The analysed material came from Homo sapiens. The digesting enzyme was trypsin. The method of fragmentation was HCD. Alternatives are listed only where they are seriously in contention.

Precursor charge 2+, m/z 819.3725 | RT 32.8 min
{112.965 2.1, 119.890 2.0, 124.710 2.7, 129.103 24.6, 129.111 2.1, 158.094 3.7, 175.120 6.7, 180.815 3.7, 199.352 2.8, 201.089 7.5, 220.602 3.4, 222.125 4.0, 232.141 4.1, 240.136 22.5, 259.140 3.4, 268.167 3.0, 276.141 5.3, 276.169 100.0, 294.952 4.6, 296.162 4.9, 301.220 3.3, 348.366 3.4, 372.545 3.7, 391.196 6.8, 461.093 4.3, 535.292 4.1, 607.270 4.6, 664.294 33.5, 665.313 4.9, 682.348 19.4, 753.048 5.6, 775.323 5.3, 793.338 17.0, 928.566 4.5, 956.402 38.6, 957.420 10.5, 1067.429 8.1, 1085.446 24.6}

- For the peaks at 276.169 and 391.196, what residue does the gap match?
  The gap comes to 115.027. The residue that fits is aspartate (D), residue mass 115.027.

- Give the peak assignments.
  158.09 [y1-NH3] | 175.12 [y1] | 201.09 [int AE] | 259.14 [y2-NH3] | 268.17 [a3] | 276.17 [y2] | 296.16 [b3] | 391.20 [y3] | 535.29 [b5-H2O] | 607.27 [y5] | 664.29 [y6] | 665.31 [b6-NH3] | 682.35 [b6] | 775.32 [y7-H2O] | 793.34 [y7] | 956.40 [y8] | 957.42 [b8-NH3] | 1067.43 [y9-H2O] | 1085.45 [y9]

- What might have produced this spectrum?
  (-17.03)-QLAEKEYEGSEDTR
Assignment confidence: almost certain, 99%

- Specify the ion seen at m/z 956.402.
  m/z 956.402 corresponds to y8, i.e. the last 8 residues (YEGSEDTR), charge 1+.

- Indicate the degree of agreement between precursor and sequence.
  The calculated m/z comes out at 819.3681, for an error of +5.4 ppm.

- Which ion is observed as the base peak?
  The signal at m/z 276.169 is annotated y2: the last 2 residues (TR), charge 1+.